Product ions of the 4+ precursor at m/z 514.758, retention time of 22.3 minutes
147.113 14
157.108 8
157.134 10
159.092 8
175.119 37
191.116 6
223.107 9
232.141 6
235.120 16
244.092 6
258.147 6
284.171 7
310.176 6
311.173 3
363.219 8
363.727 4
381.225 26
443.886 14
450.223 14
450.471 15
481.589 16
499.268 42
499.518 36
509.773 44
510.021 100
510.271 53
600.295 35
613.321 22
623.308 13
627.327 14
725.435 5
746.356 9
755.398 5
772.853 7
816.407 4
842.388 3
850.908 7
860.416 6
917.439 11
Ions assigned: y1 at 147.113; y3^2 at 191.116; b2 at 244.092; y2 at 284.171; y3 at 381.225
Possible identities:
1. ENLKEKGPQNATDSYPHK (90%)
PTMs: none | Molecular formula: C88H138N26O31 | Matched intensity: 9% | Bonds covered: 4 of 17 | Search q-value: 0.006 | Source protein: Pleiotropic regulator 1 (Plrg1, Q922V4) | Species: Mus musculus | Neutral mass: 2055.003 Da

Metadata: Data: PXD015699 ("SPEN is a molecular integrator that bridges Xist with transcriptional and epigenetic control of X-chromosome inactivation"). This one is from Mus musculus. Sample details: material: nuclear extract; extract: GFP-trap immunoprecipitate. The proteins had been digested by trypsin. Fragmentation: HCD; instrument: Q Exactive HF-X.